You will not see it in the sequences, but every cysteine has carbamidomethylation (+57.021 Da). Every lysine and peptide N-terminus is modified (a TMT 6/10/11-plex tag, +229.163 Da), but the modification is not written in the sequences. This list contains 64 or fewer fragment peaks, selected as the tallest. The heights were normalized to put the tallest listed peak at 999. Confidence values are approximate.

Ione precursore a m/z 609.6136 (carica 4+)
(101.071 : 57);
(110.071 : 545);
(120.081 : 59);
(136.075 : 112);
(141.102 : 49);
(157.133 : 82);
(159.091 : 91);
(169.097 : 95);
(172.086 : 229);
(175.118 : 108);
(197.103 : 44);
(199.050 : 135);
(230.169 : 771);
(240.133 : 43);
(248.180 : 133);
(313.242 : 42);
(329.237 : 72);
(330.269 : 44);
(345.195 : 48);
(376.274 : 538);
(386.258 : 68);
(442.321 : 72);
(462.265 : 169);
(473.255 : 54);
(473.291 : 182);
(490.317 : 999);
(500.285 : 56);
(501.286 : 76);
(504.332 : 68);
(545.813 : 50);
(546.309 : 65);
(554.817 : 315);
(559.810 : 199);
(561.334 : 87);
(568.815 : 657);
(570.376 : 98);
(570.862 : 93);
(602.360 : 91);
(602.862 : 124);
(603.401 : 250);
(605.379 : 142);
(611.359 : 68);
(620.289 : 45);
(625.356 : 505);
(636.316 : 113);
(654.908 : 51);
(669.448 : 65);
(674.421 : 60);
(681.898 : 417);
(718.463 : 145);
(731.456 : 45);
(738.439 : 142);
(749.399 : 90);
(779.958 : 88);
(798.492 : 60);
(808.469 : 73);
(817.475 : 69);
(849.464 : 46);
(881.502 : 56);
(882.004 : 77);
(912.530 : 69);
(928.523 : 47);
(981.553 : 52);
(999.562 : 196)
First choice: VIQVENSHIILTGAGALNK [99%]
Modifications: only the fixed ones | Molecular formula: C103[13C]8H189N27[15N]2O31 | Calculated mass: 2434.4313 Da | Intensity explained: 65% | Bonds covered: 17 of 18 | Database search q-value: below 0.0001 | Protein match: Acetyl-CoA carboxylase 2 (Acacb, E9Q4Z2) | Protein's organism: Mus musculus | Order not fixed by the main ion series: T12-G13
Peak assignments: 101.071 (immonium Q) | 110.071 (immonium H) | 230.169 (intact tag) | 329.237 (b_1) | 376.274 (y_1) | 442.321 (b_2) | 473.291 (y_2-NH3) | 490.317 (y_2) | 559.810 (b_8-H2O++) | 568.815 (b_8++) | 570.376 (b_3) | 603.401 (y_3) | 625.356 (b_9++) | 669.448 (b_4) | 681.898 (b_10++) | 731.456 (y_5) | 738.439 (b_11++) | 779.958 (b_12-H2O++) | 798.492 (b_5) | 808.469 (b_13-H2O++) | 817.475 (b_13++) | 881.502 (b_15++) | 882.004 (b_15++ 13C) | 912.530 (b_6) | 981.553 (b_7-H2O) | 999.562 (b_7)

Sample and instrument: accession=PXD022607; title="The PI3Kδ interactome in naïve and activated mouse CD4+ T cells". The origin of the sample is Mus musculus. The sample: material: CD4+ T cell blasts; extract: streptavidin affinity purification; mixed: p110δ-AviTag vs control pull-down, unstimulated vs TCR-stimulated. The proteins were cleaved with trypsin. Spectra from Q Exactive Plus, fragmentation method HCD.